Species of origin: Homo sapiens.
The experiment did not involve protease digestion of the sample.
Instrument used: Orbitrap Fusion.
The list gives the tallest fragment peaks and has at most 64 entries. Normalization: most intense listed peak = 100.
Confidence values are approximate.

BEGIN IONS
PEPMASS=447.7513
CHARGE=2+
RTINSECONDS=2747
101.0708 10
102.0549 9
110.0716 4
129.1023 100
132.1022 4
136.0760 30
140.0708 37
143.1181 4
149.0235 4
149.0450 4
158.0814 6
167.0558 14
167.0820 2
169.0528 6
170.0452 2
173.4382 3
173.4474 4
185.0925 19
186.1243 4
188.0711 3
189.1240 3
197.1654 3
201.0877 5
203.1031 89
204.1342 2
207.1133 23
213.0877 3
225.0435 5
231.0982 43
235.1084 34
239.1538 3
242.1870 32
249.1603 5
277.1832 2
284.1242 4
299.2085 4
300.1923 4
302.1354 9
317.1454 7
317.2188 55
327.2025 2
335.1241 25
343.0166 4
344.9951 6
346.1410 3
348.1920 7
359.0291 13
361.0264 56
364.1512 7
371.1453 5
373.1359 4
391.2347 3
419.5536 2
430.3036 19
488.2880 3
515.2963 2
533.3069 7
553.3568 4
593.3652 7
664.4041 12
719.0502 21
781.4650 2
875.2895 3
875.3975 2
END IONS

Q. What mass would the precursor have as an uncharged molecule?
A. The neutral mass is 893.488 Da, from (m/z − 1.00728) × 2.

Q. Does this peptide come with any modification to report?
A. No modification to report.

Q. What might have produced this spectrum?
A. TEAYLKGL (almost certain)

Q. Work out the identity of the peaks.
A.
imm. E: 102.0549
y1: 132.1022
imm. Y: 136.0760
y2: 189.1240
a2: 203.1031
b2-H2O: 213.0877
b2: 231.0982
b3-H2O: 284.1242
y3-H2O: 299.2085
y3-NH3: 300.1923
b3: 302.1354
y3: 317.2188
internal EAY-H2O: 346.1410
internal AYL: 348.1920
internal EAY: 364.1512
y4: 430.3036
y5: 593.3652
y6: 664.4041

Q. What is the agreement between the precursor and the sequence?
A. Taking 447.7502 as the calculated m/z, the error equals +2.5 ppm.

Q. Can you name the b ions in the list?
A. b2 and b3.